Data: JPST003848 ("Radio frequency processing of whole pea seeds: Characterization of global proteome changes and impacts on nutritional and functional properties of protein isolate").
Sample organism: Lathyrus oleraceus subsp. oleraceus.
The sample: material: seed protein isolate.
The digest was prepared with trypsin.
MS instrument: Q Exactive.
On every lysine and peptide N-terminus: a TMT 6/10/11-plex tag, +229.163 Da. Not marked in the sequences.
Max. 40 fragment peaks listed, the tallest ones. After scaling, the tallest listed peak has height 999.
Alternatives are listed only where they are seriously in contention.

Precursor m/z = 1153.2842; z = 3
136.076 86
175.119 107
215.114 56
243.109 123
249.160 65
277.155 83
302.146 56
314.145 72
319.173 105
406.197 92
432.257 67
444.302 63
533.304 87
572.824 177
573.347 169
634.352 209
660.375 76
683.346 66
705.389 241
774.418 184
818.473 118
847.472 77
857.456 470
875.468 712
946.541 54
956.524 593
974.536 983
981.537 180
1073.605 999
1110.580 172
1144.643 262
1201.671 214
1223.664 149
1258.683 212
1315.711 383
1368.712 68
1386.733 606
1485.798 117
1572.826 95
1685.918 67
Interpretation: TLESNTVVAGGGAVESALSVYLEYLATTLGSR
Probability: 99%
Close rivals: none close
Mods: only the fixed ones | Mass error: +3.4 ppm | Cleavages seen: 24 of 31 | From protein: T-complex protein 1 subunit alpha (KIW84_071694, A0A9D4VIY4) | Species: Pisum sativum | Neutral mass: 3456.831 Da
Matched peaks:
| m/z | ion |
|---|---|
| 1073.605 | b8 |
| 974.536 | b7 |
| 875.468 | b6 |
| 1386.733 | b13 |
| 956.524 | b7-H2O |
| 857.456 | b6-H2O |
| 1315.711 | b12 |
| 1144.643 | b9 |
| 705.389 | y7 |
| 1201.671 | b10 |
| 1258.683 | b11 |
| 634.352 | y6 |
| 774.418 | b5 |
| 981.537 | y9 |
| 1110.580 | y10 |
| 573.347 | b3 |
| 1223.664 | y11 |
| 243.109 | int. AGGG |
| 818.473 | y8 |
| 175.119 | y1 |
| 319.173 | y3 |
| 1572.826 | y14 |
| 406.197 | int. YLE |
| 533.304 | y5 |
| 136.076 | immonium Y |
| 277.155 | int. YL |
| 847.472 | a6 |
| 660.375 | b4 |
| 1685.918 | y15 |
| 432.257 | y4 |
| 249.160 | int. YL-CO |
| 444.302 | b2 |
| 302.146 | y3-NH3 |
| 946.541 | a7 |